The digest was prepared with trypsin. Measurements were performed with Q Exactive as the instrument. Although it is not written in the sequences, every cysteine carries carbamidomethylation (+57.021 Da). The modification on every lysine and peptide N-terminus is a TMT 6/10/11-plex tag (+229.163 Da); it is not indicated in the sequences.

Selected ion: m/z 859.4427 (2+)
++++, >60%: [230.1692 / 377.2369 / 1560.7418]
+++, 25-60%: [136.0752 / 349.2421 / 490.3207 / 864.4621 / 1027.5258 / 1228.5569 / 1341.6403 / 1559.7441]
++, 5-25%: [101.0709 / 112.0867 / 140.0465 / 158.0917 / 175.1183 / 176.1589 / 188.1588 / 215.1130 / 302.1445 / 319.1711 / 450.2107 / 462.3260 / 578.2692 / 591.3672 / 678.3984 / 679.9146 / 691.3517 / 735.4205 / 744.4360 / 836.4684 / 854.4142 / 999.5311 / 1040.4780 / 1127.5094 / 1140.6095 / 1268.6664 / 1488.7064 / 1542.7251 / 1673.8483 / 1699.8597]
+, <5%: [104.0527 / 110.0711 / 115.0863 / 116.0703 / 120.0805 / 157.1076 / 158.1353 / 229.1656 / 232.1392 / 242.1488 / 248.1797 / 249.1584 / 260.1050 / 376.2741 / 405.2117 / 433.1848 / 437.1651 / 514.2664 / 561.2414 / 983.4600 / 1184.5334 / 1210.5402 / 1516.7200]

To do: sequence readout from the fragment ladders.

The precursor has m/z 859.4427 and charge 2+, which gives a neutral mass of 1716.871 Da.

y series, read from the C-terminus, beginning at water plus a proton (19.018):
y1 175.1183: +156.1005 = R
y2 232.1392: +57.0209 = G
y3 319.1711: +87.0319 = S
y4 450.2107: +131.0396 = M
y5 578.2692: +128.0585 = Q
y6 691.3517: +113.0825 = L/I
y7 854.4142: +163.0625 = Y
y8 983.4600: +129.0458 = E
y9 1040.4780: +57.0180 = G
y10 1127.5094: +87.0314 = S
y11 1228.5569: +101.0475 = T
y12 1341.6403: +113.0834 = L/I
From the end of the y ladder to the whole peptide (MH+): 376.24 = F with the terminal +229.16

For the b series, read from the N-terminus and start from a proton (1.007):
b1 377.2369: +376.2296 = F with the terminal +229.16
b2 490.3207: +113.0838 = L/I
b3 591.3672: +101.0465 = T
b4 678.3984: +87.0312 = S
b5 735.4205: +57.0221 = G
b6 864.4621: +129.0416 = E
b7 1027.5258: +163.0637 = Y
b8 1140.6095: +113.0837 = L/I
b9 1268.6664: +128.0569 = Q

The match is FITSGEYIQMSGR (calculated mass 1716.871 Da). The ladders do not distinguish L from I.

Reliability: secure
Explained peaks:
175.1183  y1
232.1392  y2
319.1711  y3
450.2107  y4
578.2692  y5
691.3517  y6
854.4142  y7
983.4600  y8
1040.4780  y9
1127.5094  y10
1228.5569  y11
1341.6403  y12
377.2369  b1
490.3207  b2
591.3672  b3
678.3984  b4
735.4205  b5
864.4621  b6
1027.5258  b7
1140.6095  b8
1268.6664  b9
157.1076  y1-H2O
158.0917  y1-NH3
215.1130  y2-NH3
302.1445  y3-NH3
433.1848  y4-NH3
561.2414  y5-NH3
1210.5402  y11-H2O
349.2421  a1
462.3260  a2
836.4684  a6
999.5311  a7
242.1488  internal IQ
260.1050  internal QM
405.2117  internal YIQ
437.1651  internal SGEY
101.0709  imm(Q)
104.0527  imm(M)
112.0867  imm(R-NH3)
120.0805  imm(F)
136.0752  imm(Y)
230.1692  tag ion